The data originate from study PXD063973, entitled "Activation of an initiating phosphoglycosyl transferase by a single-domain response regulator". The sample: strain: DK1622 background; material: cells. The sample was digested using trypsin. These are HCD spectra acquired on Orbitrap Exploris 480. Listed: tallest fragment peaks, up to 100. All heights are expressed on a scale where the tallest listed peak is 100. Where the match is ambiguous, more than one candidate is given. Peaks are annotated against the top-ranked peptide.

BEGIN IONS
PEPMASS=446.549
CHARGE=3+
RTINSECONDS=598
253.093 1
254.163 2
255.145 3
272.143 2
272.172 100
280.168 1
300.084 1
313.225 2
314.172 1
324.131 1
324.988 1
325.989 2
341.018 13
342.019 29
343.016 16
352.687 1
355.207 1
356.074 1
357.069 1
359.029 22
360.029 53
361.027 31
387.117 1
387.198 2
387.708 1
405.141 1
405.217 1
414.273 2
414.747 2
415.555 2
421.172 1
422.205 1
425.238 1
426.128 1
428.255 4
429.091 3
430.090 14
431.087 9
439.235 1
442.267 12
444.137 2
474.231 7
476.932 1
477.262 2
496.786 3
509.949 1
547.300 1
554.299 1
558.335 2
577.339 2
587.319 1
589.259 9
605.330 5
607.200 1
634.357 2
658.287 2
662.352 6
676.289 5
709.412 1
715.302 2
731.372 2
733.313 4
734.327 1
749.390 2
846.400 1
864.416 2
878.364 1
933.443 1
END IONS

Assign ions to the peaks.
y2 +PR = 272.172, y3 +D = 387.198, y4 +S = 474.231, y5 +D = 589.259, y6 +S = 676.289, y7 +G = 733.313, b3 +KIA = 313.225, b4 +E = 442.267, b5 +Y = 605.330, b6 +G = 662.352, b7 +S = 749.390, b8 +D = 864.416, y2-H2O = 254.163, y2-NH3 = 255.145, y6-H2O = 658.287, y7-H2O = 715.302, y8-H2O = 878.364, b4-NH3 = 425.238, b5-H2O = 587.319, b7-H2O = 731.372, b8-H2O = 846.400, a4 = 414.273, a5 = 577.339, a6 = 634.357, internal IAE = 314.172, internal AEYG = 421.172

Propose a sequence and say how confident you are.
KIAEYGSDSDPR
Confidence: very strong, 99%
Could also be: n/a

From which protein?
PrkA protein (prkA, Q1D060), residues 273 to 284.